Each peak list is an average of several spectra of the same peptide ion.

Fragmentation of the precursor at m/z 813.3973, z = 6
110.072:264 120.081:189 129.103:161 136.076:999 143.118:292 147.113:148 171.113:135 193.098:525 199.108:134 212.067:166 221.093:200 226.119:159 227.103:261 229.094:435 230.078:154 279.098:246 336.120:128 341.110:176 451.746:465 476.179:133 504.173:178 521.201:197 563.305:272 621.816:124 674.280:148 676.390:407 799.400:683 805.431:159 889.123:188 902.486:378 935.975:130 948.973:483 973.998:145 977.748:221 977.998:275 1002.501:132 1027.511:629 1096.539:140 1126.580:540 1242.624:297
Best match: GYDNAGLYDPAGVGGTHVMYVLHHADKPNLYHGLPENPEISETVK
How sure: low, 60%
Competing matches: another sequence or form (low, 40%)
Fragment annotation:
  147.113 y1
  563.305 y5
  676.390 y6
  805.431 y7
  902.486 y8
  451.746 y8^2
  1242.624 y11
  621.816 y11^2
  221.093 b2
  336.120 b3
  521.201 b5
  129.103 y1-H2O
  504.173 b5-NH3
  674.280 b7-NH3
  193.098 a2
  143.118 internal-GL-CO
  171.113 internal-GL
  199.108 internal-PE-CO
  226.119 internal-PAG
  227.103 internal-PE
  230.078 internal-DN
  279.098 internal-YD
  110.072 immonium H
  136.076 immonium Y

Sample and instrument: The material is from Escherichia coli. Precursors were fragmented using HCD.